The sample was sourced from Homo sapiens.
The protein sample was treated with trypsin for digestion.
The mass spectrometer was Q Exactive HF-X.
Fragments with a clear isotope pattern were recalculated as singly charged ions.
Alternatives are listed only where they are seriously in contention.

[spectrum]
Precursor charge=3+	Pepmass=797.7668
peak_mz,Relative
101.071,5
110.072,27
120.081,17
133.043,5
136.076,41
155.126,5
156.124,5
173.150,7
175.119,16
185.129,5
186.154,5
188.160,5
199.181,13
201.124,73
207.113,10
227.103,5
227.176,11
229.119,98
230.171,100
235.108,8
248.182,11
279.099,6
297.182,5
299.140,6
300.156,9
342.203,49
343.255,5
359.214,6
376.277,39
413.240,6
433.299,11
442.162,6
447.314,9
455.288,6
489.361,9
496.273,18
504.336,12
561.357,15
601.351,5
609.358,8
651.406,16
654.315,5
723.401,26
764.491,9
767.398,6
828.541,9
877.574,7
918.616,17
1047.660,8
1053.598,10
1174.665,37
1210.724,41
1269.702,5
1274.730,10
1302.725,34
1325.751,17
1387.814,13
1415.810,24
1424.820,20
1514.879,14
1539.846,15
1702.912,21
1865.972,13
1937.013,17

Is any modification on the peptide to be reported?
Yes, namely a TMT 6/10/11-plex tag on K13 and a TMT 6/10/11-plex tag on K16.

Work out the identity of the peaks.
y1 +K[+229.1629] at 376.277 | y2 +A at 447.314 | y3 +N at 561.357 | y4 +K[+229.1629] at 918.616 | y5 +E at 1047.660 | y6 +Y at 1210.724 | y7 +D at 1325.751 | y8 +V at 1424.820 | y9 +D at 1539.846 | y10 +Y at 1702.912 | y11 +Y at 1865.972 | y12 +A at 1937.013 | b2 +DL at 229.119 | b3 +L at 342.203 | b4 +I at 455.288 | a2 at 201.124 | int. IA at 185.129 | int. LL-CO at 199.181 | int. AY-CO at 207.113 | int. LL at 227.176 | int. AY at 235.108 | int. YD at 279.099 | int. YYD at 442.162 | int. EK[+229.1629]N at 601.351 | Imm-Y at 136.076 | whole tag at 230.171

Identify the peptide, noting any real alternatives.
DLLIAYYDVDYEK[+229.1629]NAK[+229.1629], very high

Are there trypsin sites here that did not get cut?
The peptide has 1, after K13.

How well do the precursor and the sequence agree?
Calculation gives m/z 797.7665, hence an error of +0.4 ppm.